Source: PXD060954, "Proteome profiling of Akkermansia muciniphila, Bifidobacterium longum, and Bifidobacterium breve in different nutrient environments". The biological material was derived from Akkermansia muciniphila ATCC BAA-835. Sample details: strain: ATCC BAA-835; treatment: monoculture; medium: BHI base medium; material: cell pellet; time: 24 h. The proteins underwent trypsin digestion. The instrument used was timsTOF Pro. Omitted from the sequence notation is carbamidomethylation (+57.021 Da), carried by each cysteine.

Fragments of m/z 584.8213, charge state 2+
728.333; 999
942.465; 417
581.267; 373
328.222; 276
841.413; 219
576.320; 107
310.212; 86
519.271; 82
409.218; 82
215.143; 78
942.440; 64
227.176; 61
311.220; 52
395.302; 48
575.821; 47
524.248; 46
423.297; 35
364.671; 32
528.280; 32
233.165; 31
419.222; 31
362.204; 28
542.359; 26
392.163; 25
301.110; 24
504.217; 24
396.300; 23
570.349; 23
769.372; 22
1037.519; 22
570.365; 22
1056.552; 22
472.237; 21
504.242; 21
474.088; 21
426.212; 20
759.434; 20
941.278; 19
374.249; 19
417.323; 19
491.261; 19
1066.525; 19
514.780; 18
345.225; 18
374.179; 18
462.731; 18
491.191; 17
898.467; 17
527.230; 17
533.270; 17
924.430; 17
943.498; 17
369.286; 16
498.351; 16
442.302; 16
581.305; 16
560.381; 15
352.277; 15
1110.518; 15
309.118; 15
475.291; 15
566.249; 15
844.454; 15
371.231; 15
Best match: LLTLFGDAYR [0.99]
Monoisotopic mass: 1167.6288 Da
Precursor error: -0.7 ppm
Explained intensity: 71%
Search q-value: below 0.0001
Stretches of unproven order: A8-R10
Explained peaks:
| m/z | ion |
|---|---|
| 728.33 | y6 |
| 942.47 | y8 |
| 581.27 | y5 |
| 328.22 | b3 |
| 841.41 | y7 |
| 310.21 | b3-H2O |
| 519.27 | y9-H2O²⁺ |
| 409.22 | y3 |
| 227.18 | b2 |
| 575.82 | prec-H2O²⁺ |
| 524.25 | y4 |
| 423.30 | b4-H2O |
| 364.67 | y6²⁺ |
| 528.28 | y9²⁺ |
| 362.20 | internal-TLF |
| 570.37 | b5-H2O |
| 462.73 | y8-H2O²⁺ |
| 475.29 | internal-LTLF |